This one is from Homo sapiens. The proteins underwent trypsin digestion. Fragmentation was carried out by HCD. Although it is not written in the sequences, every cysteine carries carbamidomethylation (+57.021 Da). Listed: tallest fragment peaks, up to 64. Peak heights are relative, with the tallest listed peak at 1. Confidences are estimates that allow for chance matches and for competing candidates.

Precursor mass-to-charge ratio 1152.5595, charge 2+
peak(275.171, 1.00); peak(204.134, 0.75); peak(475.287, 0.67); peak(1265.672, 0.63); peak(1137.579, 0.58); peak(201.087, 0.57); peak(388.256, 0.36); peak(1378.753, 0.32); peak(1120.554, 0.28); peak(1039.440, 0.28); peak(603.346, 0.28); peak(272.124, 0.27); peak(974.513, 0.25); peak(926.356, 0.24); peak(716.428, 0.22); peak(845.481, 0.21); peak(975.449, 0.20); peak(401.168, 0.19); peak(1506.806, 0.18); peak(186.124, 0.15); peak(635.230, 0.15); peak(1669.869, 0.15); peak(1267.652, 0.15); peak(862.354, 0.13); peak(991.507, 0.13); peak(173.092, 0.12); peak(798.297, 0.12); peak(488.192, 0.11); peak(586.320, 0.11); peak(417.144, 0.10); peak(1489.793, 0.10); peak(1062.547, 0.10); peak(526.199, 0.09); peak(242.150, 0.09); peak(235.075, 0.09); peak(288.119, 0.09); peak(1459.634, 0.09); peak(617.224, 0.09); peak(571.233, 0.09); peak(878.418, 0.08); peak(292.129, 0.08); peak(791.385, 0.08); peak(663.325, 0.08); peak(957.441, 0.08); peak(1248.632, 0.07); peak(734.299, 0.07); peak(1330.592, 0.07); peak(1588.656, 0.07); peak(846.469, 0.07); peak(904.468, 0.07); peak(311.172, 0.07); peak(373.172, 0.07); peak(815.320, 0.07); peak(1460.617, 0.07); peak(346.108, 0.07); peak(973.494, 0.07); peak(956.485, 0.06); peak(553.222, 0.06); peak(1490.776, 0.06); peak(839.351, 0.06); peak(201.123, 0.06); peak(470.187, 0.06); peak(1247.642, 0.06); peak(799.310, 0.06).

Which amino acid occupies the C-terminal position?
Lysine, symbol K.

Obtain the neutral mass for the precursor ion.
2303.104 Da, calculated as (m/z − 1.00728) × 2.

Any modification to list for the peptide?
Yes (oxidation on M6).

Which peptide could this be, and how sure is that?
AEAESM(ox)YQIKYEELQSLAGK
Probability: 99%

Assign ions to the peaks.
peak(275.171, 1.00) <y3+>; peak(204.134, 0.75) <y2+>; peak(475.287, 0.67) <y5+>; peak(1265.672, 0.63) <y11+>; peak(1137.579, 0.58) <y10+>; peak(201.087, 0.57) <b2+>; peak(388.256, 0.36) <y4+>; peak(1378.753, 0.32) <y12+>; peak(1120.554, 0.28) <y10-NH3+>; peak(1039.440, 0.28) <b9+>; peak(603.346, 0.28) <y6+>; peak(272.124, 0.27) <b3+>; peak(974.513, 0.25) <y9+>; peak(926.356, 0.24) <b8+>; peak(716.428, 0.22) <y7+>; peak(845.481, 0.21) <y8+>; peak(975.449, 0.20) <?>; peak(401.168, 0.19) <b4+>; peak(1506.806, 0.18) <y13+>; peak(186.124, 0.15) <y2-H2O+>; peak(635.230, 0.15) <b6+>; peak(1669.869, 0.15) <y14+>; peak(1267.652, 0.15) <?>; peak(862.354, 0.13) <b8-CH4SO+>; peak(991.507, 0.13) <?>; peak(173.092, 0.12) <a2+>; peak(798.297, 0.12) <b7+>; peak(488.192, 0.11) <b5+>; peak(586.320, 0.11) <y6-NH3+>; peak(417.144, 0.10) <?>; peak(1489.793, 0.10) <y13-NH3+>; peak(1062.547, 0.10) <?>; peak(526.199, 0.09) <internal-SM(ox)YQ>; peak(242.150, 0.09) <internal-QI>; peak(235.075, 0.09) <internal-SM(ox)>; peak(288.119, 0.09) <internal-AES>; peak(1459.634, 0.09) <b12+>; peak(617.224, 0.09) <b6-H2O+>; peak(571.233, 0.09) <b6-CH4SO+>; peak(878.418, 0.08) <?>; peak(292.129, 0.08) <internal-YQ>; peak(791.385, 0.08) <?>; peak(663.325, 0.08) <?>; peak(957.441, 0.08) <?>; peak(1248.632, 0.07) <y11-NH3+>; peak(734.299, 0.07) <b7-CH4SO+>; peak(1330.592, 0.07) <b11+>; peak(1588.656, 0.07) <?>; peak(846.469, 0.07) <?>; peak(904.468, 0.07) <?>; peak(311.172, 0.07) <?>; peak(373.172, 0.07) <a4+>; peak(815.320, 0.07) <?>; peak(1460.617, 0.07) <?>; peak(346.108, 0.07) <?>; peak(973.494, 0.07) <?>; peak(956.485, 0.06) <?>; peak(553.222, 0.06) <?>; peak(1490.776, 0.06) <?>; peak(839.351, 0.06) <?>; peak(201.123, 0.06) <internal-SL>; peak(470.187, 0.06) <b5-H2O+>; peak(1247.642, 0.06) <?>; peak(799.310, 0.06) <?>.

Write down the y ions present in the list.
y2, y3, y4, y5, y6, y7, y8, y9, y10, y11, y12, y13 and y14.

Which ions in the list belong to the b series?
b2, b3, b4, b5, b6, b7, b8, b9, b11 and b12.